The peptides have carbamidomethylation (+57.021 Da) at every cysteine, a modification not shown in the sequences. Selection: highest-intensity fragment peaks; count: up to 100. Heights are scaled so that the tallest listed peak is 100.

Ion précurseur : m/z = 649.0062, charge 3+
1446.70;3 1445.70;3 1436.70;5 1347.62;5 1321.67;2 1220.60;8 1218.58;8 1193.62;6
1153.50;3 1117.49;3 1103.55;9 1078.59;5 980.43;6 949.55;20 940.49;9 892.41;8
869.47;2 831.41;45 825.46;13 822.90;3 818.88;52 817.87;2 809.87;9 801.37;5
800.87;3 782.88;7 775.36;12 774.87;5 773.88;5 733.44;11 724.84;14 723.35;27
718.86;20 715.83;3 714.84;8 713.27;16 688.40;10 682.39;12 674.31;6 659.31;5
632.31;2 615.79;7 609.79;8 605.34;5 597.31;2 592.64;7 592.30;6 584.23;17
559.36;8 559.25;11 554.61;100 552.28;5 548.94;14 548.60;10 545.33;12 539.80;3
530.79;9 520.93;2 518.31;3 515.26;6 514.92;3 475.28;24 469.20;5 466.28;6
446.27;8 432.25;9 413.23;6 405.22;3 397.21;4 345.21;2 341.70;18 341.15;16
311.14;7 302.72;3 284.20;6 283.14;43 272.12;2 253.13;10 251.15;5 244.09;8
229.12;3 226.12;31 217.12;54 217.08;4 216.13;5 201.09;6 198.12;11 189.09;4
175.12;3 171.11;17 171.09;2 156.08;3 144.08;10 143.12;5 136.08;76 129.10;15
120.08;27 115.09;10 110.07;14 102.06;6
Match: LGLPQDQDEPGLHLSKPT - confident, 99%
PTMs: none
Chemical formula: C85H137N23O29
Theoretical neutral mass: 1943.9953 Da
Matched intensity: 44%
Bonds covered: 13 of 17
Protein: Specifically androgen-regulated gene protein (SARG, Q9BW04)
Residues the ladder does not order: L1-G2, P10-L12, P17-T18
Explained peaks: 102.06: y1-H2O, 110.07: imm. H, 143.12: a2, 171.11: b2, 217.12: y2, 284.20: b3, 341.15: internal-PQD, 341.70: y6++, 345.21: y3, 397.21: internal-EPGL, 405.22: internal-PGLH, 432.25: y4, 466.28: y9-H2O++, 469.20: internal-PQDQ, 475.28: y9++, 518.31: internal-PGLHL, 530.79: y10-H2O++, 539.80: y10++, 545.33: y5, 554.61: y15+++, 584.23: internal-PQDQD, 592.30: y16+++, 592.64: y16+++ M+1, 597.31: y11++, 605.34: internal-PGLHLS, 682.39: y6, 713.27: internal-PQDQDE, 718.86: y13++, 773.88: y14-H2O++, 782.88: y14++, 822.90: y15-NH3++, 831.41: y15++, 949.55: y9, 1078.59: y10, 1193.62: y11, 1321.67: y12, 1436.70: y13

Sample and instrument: Origin (species): Homo sapiens. Experimental condition: material: saliva; clinical group: healthy; fraction: 4. Dissociation method: HCD.